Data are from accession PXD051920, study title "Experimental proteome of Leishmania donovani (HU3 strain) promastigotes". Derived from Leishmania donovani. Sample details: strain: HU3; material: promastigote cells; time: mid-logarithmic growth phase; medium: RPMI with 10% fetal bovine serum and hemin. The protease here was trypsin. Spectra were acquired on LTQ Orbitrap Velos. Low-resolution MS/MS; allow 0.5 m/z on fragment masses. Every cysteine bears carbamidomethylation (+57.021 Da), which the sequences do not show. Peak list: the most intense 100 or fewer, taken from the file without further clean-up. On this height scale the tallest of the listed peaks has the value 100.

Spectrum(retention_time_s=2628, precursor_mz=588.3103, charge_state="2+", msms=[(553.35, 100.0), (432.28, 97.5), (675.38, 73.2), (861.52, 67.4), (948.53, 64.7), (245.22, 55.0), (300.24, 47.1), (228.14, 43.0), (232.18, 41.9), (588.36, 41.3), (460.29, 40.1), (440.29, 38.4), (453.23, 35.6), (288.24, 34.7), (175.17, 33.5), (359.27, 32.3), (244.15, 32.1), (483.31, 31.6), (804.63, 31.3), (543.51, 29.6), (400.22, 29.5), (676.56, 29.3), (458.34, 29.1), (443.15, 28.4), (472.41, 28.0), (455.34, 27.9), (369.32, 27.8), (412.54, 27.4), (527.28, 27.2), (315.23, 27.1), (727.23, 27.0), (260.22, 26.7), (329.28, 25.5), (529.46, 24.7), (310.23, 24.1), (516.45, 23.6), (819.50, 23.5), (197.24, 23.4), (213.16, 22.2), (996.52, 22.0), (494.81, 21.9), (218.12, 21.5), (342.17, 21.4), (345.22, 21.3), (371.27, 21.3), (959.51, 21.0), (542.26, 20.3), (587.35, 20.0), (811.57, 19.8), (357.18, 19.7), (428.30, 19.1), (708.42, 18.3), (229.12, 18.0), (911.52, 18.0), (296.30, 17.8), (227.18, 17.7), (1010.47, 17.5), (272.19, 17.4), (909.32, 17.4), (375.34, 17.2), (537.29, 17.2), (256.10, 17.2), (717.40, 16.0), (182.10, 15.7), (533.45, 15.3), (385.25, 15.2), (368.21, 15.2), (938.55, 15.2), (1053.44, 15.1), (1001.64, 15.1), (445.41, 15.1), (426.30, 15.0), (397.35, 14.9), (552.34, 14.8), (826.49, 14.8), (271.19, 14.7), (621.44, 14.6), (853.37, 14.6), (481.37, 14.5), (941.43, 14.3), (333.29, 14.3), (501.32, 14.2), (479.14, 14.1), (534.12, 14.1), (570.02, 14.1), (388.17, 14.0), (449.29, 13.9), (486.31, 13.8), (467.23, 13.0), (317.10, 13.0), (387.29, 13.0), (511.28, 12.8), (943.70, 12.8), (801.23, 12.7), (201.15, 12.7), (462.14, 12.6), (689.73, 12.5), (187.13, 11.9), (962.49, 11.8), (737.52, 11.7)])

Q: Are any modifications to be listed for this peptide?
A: No.

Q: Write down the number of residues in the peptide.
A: A total of 12 residues.

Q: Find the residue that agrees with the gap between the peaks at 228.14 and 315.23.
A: The gap comes to 87.09. The residue that fits is serine (S), residue mass 87.03.

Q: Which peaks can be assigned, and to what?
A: y1 +R 175.17; y2 +G 232.18; y4 +TV 432.28; y7 +SGV 675.38; y8 +E 804.63; y9 +G 861.52; y10 +S 948.53; b2 +IN 228.14; b3 +S 315.23; b5 +GE 501.32; b5-H2O 483.31; y7+i 676.56

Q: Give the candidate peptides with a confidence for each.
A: INSGESGVTVGR (confidence 99%)

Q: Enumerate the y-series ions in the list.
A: y1, y2, y4, y7, y8, y9 and y10.

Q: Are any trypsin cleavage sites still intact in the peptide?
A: There are none.

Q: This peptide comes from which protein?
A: Eukaryotic translation initiation factor 5B (LDBPK_332880, E9BPM6), residues 759 to 770 (other genes whose proteins hold it: 3).